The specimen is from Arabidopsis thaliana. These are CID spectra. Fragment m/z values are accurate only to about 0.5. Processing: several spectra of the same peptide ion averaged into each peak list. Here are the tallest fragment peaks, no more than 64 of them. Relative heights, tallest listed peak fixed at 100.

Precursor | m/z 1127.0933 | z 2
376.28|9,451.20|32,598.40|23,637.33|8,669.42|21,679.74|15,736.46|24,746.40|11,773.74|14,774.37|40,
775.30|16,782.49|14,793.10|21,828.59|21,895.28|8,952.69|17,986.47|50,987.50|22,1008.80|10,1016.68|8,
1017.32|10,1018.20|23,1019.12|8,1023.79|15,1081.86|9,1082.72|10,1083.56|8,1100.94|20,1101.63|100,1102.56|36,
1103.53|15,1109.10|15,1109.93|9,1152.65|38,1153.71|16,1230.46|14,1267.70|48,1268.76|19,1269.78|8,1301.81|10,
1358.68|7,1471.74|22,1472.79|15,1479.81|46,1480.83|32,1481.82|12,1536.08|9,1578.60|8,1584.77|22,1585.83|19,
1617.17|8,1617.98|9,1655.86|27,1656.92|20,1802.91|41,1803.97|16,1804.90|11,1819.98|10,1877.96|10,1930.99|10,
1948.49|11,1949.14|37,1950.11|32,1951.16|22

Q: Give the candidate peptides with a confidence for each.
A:
1. [iTRAQ8plex]-ATC[Carbamidomethyl]HPDDEAGLLAFK[iTRAQ8plex] - 99%

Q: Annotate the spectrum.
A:
1101.63,b(7)
986.47,b(6)
1267.70,y(9)
1479.81,y(11)
1802.91,b(14)
774.37,b(4)
1152.65,y(8)
1102.56,b(7) isotope
451.20,y(1)
1480.83,y(11) isotope
1655.86,b(13)
736.46,b(11) 2+
598.40,y(2)
1584.77,b(12)
987.50,b(6) isotope
1471.74,b(11)
669.42,y(3)
828.59,b(13) 2+
793.10,b(12) 2+
1656.92,b(13) isotope
1268.76,y(9) isotope
1585.83,b(12) isotope
952.69,y(6)
1153.71,y(8) isotope
1803.97,b(14) isotope
775.30,b(4) isotope
1023.79,y(7)
1472.79,b(11) isotope
782.49,y(4)
1230.46,b(8)
746.40,a(4)
1877.96,y(14)
376.28,b(1)
637.33,b(3)
1358.68,b(10)

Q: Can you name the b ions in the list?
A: b1, b3, b4, b6, b7, b8, b10, b11, b12, b13 and b14.